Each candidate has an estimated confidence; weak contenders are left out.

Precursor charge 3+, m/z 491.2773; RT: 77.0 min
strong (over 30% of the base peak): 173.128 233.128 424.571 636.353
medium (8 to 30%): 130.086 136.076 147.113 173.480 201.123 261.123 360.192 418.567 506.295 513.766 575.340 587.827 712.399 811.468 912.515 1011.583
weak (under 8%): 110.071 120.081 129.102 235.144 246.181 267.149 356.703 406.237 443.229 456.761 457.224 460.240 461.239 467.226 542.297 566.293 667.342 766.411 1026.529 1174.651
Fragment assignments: 147.113 (y1); 246.181 (y2); 575.340 (y5); 712.399 (y6); 356.703 (y6²⁺); 811.468 (y7); 406.237 (y7²⁺); 912.515 (y8); 456.761 (y8²⁺); 1011.583 (y9); 506.295 (y9²⁺); 1174.651 (y10); 587.827 (y10²⁺); 636.353 (y11²⁺); 424.571 (y11³⁺); 201.123 (b2); 461.239 (b4); 129.102 (y1-H2O); 130.086 (y1-NH3); 443.229 (b4-H2O); 542.297 (b5-H2O); 173.128 (a2); 233.128 (int. PY-CO); 261.123 (int. PY); 360.192 (int. PYV); 467.226 (int. HSEL); 110.071 (imm. H); 136.076 (imm. Y)
Candidates:
1) SLPYVTVHSELVK - secure, 99%
Modified residues: none
Calculated mass: 1470.8082 Da
Bond coverage: 9 of 12
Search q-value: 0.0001
Species: Chlamydomonas reinhardtii
Neutral mass: 1470.810 Da

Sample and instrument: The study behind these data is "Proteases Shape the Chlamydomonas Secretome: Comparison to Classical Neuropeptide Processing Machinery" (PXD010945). The sample comes from Chlamydomonas reinhardtii. The protein sample was treated with trypsin for digestion. Acquired on Orbitrap Fusion with HCD.